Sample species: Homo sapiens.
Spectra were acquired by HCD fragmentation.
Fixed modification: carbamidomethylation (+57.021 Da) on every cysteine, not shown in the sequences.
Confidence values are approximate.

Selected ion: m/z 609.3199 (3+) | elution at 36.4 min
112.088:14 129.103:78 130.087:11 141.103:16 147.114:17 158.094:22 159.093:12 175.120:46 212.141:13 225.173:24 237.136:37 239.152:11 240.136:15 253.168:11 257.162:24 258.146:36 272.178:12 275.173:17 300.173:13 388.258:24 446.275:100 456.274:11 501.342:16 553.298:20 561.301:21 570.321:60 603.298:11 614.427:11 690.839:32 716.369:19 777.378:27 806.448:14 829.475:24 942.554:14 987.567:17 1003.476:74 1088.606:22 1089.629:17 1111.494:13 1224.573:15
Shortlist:
1. RLWNPRPESEDLTGR - 0.99
Modified residues: none
Theoretical neutral mass: 1824.9231 Da
Share of listed intensity explained: 47%
Cleavages seen: 7 of 14
Taxon: Homo sapiens
Neutral mass: 1824.938 Da
Residues whose order the peaks leave open: R1-W3, P5-R6, P7-E8, S9-E10, L12-G14
Annotated peaks: 175.120 (y1) | 446.275 (y4) | 561.301 (y5) | 777.378 (y7) | 1003.476 (y9) | 456.274 (b3) | 570.321 (b4) | 690.839 (b11^2+) | 158.094 (y1-NH3) | 253.168 (b2-NH3) | 806.448 (b6-NH3) | 272.178 (int. LW-CO) | 300.173 (int. LW) | 112.088 (imm. R-NH3) | 159.093 (imm. W)